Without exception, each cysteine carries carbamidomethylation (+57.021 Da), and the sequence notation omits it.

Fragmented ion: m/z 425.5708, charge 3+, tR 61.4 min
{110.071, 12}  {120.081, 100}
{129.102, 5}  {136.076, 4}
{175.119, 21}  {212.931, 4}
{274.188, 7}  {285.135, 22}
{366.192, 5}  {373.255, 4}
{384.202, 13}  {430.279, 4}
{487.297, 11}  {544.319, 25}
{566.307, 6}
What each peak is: 175.119 y1+ +R, 274.188 y2+ +V, 373.255 y3+ +V, 430.279 y4+ +G, 487.297 y5+ +G, 544.319 y6+ +G, 285.135 b2+ +HF, 384.202 b3+ +V, 366.192 b6++ +ISF, 566.307 b5-H2O+, 110.071 H immonium, 120.081 F immonium
Best candidate: HFVISFGGGVVR
Posterior probability: 99%
Competing matches: -
PTMs: none | Calculated mass: 1273.6931 Da | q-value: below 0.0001 | Residues whose order the peaks leave open: H1-F2, I4-F6

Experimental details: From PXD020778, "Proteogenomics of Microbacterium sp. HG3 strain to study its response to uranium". Source organism: Microbacterium sp. Sample conditions: strain: HG3. The proteins had been digested by trypsin. The instrument in this experiment was Q Exactive HF.